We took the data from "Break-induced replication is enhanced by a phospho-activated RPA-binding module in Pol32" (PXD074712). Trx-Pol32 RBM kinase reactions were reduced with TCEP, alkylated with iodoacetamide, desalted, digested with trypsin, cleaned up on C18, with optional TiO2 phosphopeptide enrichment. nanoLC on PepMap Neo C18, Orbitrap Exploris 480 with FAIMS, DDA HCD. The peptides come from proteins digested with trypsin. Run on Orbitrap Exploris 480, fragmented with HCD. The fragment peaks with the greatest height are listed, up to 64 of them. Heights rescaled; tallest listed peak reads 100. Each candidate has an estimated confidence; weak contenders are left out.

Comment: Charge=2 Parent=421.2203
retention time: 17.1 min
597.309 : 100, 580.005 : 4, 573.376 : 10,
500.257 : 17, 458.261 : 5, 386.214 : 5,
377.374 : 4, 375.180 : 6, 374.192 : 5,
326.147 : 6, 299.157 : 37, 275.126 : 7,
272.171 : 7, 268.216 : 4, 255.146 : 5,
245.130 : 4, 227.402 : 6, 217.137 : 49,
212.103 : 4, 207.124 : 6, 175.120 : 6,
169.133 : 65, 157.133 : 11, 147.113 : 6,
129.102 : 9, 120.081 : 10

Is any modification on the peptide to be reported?
No, nothing to report.

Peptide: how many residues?
7 residues in total.

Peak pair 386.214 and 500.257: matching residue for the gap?
The residue mass of asparagine (N) is 114.043, which matches the gap of 114.043.

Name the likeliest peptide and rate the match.
LMPNNPR [almost certain, 99%]

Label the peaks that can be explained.
175.120 (y(1)); 212.103 (int(PN)); 217.137 (a(2)); 245.130 (b(2)); 255.146 (y(2)-NH3); 272.171 (y(2)); 299.157 (y(5)++); 326.147 (int(PNN)); 386.214 (y(3)); 500.257 (y(4)); 597.309 (y(5))

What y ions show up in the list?
y1, y2, y3, y4 and y5.

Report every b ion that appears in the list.
b2.

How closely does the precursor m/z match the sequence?
The computed m/z is 421.2211; the error is therefore -1.9 ppm.